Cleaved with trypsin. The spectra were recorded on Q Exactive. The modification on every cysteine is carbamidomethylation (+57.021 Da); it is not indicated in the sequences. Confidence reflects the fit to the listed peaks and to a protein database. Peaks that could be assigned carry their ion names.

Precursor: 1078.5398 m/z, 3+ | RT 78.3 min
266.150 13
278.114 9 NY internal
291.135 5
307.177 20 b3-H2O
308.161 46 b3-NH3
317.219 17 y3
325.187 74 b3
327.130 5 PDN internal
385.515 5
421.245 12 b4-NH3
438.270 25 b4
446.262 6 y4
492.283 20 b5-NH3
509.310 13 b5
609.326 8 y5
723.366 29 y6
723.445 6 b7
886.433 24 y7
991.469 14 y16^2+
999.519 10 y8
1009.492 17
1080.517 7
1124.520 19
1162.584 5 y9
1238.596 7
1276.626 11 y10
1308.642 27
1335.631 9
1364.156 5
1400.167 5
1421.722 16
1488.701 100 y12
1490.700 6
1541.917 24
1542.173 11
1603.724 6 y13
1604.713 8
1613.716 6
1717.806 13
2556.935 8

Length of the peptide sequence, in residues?
28 amino acid residues.

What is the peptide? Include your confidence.
NPILALTELESAHQLDPDNYLYNYELGK (99%)

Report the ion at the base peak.
The peak at m/z 1488.701 is the ion y12, which here means the last 12 residues (PDNYLYNYELGK), charge 1+.

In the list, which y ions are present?
y3, y4, y5, y6, y7, y8, y9, y10, y12, y13 and y16.

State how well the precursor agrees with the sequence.
Theory gives m/z 1078.5382; the error is then +1.5 ppm.